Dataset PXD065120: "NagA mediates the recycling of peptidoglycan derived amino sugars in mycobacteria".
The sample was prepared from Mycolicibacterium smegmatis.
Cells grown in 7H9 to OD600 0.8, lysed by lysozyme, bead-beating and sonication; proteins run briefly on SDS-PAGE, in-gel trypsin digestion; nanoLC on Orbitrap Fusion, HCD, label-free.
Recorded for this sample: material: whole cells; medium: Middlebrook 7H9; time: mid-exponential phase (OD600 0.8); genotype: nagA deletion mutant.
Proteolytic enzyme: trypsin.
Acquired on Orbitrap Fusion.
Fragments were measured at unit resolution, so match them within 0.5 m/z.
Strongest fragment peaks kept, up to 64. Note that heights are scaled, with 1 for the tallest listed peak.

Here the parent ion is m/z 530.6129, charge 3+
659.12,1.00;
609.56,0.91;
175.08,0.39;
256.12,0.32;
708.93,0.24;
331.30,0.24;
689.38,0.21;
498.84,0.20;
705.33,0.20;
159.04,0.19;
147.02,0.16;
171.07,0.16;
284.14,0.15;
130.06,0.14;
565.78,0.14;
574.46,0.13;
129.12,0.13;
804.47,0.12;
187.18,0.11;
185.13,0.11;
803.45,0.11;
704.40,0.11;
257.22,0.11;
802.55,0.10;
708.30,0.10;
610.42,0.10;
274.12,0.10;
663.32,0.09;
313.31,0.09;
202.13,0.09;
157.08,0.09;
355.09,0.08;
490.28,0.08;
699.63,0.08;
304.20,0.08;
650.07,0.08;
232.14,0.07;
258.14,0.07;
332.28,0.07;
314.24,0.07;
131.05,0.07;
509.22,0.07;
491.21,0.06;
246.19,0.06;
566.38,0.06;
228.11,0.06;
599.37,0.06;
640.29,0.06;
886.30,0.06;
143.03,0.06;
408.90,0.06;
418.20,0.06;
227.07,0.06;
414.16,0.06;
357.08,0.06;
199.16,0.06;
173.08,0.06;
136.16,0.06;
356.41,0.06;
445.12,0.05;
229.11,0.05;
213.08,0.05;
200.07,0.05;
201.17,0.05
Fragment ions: y12++ 659.12, y11++ 609.56, y1 or b2 175.08, b3-H2O 256.12, y2 331.30, a2 147.02, y10++ 565.78, b6 574.46, b14++ or y13++ 708.30, b3 274.12, y2-H2O 313.31, b2-H2O or y1-H2O 157.08, b14-H2O++ or y13-H2O++ 699.63, a3 246.19, y7++ 408.90
Peptide candidates:
#1 SSVVSNLSAVEADRR (prob. 0.99)
Molecular formula: C64H112N22O25 | Theoretical neutral mass: 1588.8169 Da | Precursor error: -0.0 ppm | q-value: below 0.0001 | Stretches of unproven order: S1-V3, L7-S8, A9-D13